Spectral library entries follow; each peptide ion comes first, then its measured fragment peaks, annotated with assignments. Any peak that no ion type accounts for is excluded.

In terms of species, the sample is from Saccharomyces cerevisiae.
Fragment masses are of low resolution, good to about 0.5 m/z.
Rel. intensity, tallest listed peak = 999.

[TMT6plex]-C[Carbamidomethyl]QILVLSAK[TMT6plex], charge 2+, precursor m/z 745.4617
362.10 = 50 <a1>
376.15 = 259 <y1>
377.26 = 43 <y1 13C>
390.04 = 189 <b1>
447.32 = 265 <y2>
490.18 = 77 <a2>
518.33 = 481 <b2>
534.22 = 649 <y3>
535.23 = 60 <y3 13C>
603.18 = 164 <a3>
630.32 = 81 <y4-17>
631.22 = 865 <b3>
647.41 = 999 <y4>
716.26 = 132 <a4>
729.35 = 39 <y5-17>
736.15 = 154 <prec-18^2>
843.32 = 745 <b5>
844.37 = 175 <b5 13C>
859.60 = 625 <y6>
956.43 = 423 <b6>
957.49 = 115 <b6 13C>
972.42 = 222 <y7>
1025.47 = 38 <b7-18>
1043.52 = 189 <b7>
1044.49 = 40 <b7 13C>
1083.43 = 38 <y8-17>
1096.43 = 95 <b8-18>
1100.50 = 163 <y8>
1101.49 = 66 <y8 13C>
1114.73 = 82 <b8>
Certainty: 99%

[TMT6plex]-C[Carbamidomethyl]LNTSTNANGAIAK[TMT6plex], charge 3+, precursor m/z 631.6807
376.22 = 282 <y1>
377.35 = 34 <y1 13C>
447.29 = 794 <y2>
448.24 = 99 <y2 13C>
546.39 = 161 <b8^2>
560.30 = 391 <y3>
561.39 = 64 <y3 13C>
617.20 = 47 <b3>
623.20 = 84 <b10-18^2 or b10-17^2>
625.60 = 83 <prec-18^3>
667.58 = 792 <b11^2>
688.40 = 54 <y5>
718.29 = 44 <b4>
724.00 = 999 <b12^2>
750.59 = 89 <b13-18^2>
759.78 = 236 <b13^2>
802.41 = 37 <y6>
805.47 = 23 <b5>
1091.41 = 29 <b8>
Certainty: 99%

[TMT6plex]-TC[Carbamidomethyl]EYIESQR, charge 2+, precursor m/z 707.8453
390.10 = 440 <y3>
491.27 = 53 <b2>
519.29 = 101 <y4>
592.14 = 54 <a3>
620.10 = 369 <b3>
621.24 = 98 <b3 13C>
632.35 = 161 <y5>
699.04 = 958 <prec-18^2>
783.37 = 280 <b4>
795.23 = 260 <y6>
896.56 = 441 <b5>
924.51 = 99 <y7>
1025.26 = 999 <b6>
1026.09 = 121 <b6 13C>
1084.22 = 190 <y8>
1112.31 = 129 <b7>
1222.28 = 80 <b8-18>
1240.43 = 245 <b8>
Certainty: 99%

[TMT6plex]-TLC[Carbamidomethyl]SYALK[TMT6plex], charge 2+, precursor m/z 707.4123
331.20 = 105 <b1>
376.20 = 173 <y1>
444.28 = 96 <b2>
489.15 = 135 <y2>
542.14 = 97 <y7^2 or y3-18>
560.14 = 154 <y3>
604.15 = 139 <b3>
698.54 = 999 <prec-18^2>
723.45 = 99 <y4>
810.37 = 227 <y5>
854.37 = 99 <b5>
925.30 = 183 <b6>
970.35 = 226 <y6>
1038.36 = 234 <b7>
1083.43 = 263 <y7>
1084.46 = 56 <y7 13C>
Certainty: 99%

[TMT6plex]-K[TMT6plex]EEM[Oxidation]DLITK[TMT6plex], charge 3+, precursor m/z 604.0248
477.34 = 329 <y2>
554.54 = 999 <b5^2>
590.36 = 205 <y3>
598.08 = 320 <prec-18^3>
667.50 = 290 <b7^2>
703.44 = 456 <y4>
704.50 = 128 <y4 13C>
827.56 = 318 <b3-18>
Certainty: 99%

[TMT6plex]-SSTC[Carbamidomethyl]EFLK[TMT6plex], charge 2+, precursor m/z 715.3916
289.10 = 40 <a1>
317.14 = 118 <b1>
376.21 = 491 <y1 or a2>
404.21 = 106 <b2>
477.18 = 44 <a3>
487.36 = 23 <b3-18>
489.28 = 248 <y2>
505.29 = 94 <b3>
636.55 = 738 <y3>
647.25 = 20 <b4-18>
665.24 = 132 <b4>
666.38 = 32 <b4 13C>
706.42 = 999 <prec-18^2>
747.45 = 47 <y4-18>
765.40 = 168 <y4>
794.27 = 490 <b5>
795.35 = 31 <b5 13C>
913.37 = 51 <a6>
925.57 = 221 <y5>
941.44 = 376 <b6>
1026.49 = 268 <y6>
1054.59 = 537 <b7>
1095.46 = 21 <y7-18>
1113.65 = 330 <y7>
Certainty: 99%